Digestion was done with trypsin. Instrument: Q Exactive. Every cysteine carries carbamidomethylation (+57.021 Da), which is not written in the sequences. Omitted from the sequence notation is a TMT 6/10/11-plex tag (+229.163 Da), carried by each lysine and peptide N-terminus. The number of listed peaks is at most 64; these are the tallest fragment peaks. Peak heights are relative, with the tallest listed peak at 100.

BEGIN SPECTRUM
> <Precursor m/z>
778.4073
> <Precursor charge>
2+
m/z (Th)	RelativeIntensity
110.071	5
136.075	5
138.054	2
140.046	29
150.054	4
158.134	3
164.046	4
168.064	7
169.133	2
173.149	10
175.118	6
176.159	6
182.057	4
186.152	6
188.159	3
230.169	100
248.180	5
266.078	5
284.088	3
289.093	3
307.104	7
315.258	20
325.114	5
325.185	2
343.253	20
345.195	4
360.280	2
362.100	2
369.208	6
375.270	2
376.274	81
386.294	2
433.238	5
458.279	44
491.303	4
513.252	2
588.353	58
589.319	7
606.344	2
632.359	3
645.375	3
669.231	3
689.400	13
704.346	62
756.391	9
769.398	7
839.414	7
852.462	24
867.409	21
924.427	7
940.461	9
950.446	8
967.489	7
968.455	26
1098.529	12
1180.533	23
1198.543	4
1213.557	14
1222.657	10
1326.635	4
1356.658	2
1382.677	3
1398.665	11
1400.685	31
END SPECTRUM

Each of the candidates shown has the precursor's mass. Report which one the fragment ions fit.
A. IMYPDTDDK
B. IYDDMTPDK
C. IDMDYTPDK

Choose C, IDMDYTPDK. Counting the matched b and y ions gives 5 for A, 9 for B and 15 for C.

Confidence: 99%
Explained peaks: 376.27 y1+, 491.30 y2+, 588.35 y3+, 689.40 y4+, 852.46 y5+, 967.49 y6+, 1098.53 y7+, 1213.56 y8+, 343.25 b1+, 458.28 b2+, 589.32 b3+, 704.35 b4+, 867.41 b5+, 968.46 b6+, 1180.53 b8+, 950.45 b6-H2O+, 315.26 a1+, 839.41 a5+, 940.46 a6+, 769.40 precursor-H2O++, 362.10 internal-DMD, 136.08 Y immonium, 230.17 intact tag